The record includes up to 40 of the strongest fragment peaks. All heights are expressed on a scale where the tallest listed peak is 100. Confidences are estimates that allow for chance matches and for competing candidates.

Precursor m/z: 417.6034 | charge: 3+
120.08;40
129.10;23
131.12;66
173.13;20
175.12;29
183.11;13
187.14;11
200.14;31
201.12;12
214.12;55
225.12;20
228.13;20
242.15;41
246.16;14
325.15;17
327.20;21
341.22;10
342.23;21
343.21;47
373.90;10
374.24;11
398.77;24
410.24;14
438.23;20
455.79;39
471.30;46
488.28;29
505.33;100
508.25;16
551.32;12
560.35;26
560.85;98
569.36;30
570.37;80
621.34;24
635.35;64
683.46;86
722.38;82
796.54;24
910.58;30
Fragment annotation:
505.33  y9++
560.85  y10-NH3++
683.46  y6
570.37  y5
214.12  internal VN
343.21  y3
471.30  y4
242.15  b2
455.79  y8++
200.14  internal QV-CO
910.58  y8
569.36  y10++
175.12  y1
796.54  y7
398.77  y7++
327.20  internal VNI
342.23  y6++
438.23  b4-NH3
225.12  b2-NH3
228.13  internal QV
246.16  y2
551.32  b5-NH3
341.22  b3
Top hit: LQVNILVKPAR - high, 99%
PTMs: none
Elemental formula: C57H103N17O14
Precursor error: +1.1 ppm
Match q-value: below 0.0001
From protein: Platelet glycoprotein 4 (Cd36, Q08857)
Residues: 387-397
Protein's organism: Mus musculus

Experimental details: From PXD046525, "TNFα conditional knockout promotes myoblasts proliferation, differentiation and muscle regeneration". The analysed material came from Mus musculus. Experimental condition: material: primary myoblasts; genotype: floxed control (Tnf flox); time: 2 days differentiation; extract: nuclear protein fraction. For digestion, trypsin was used. Instrument used: Orbitrap Exploris 480. Fragmentation used: HCD.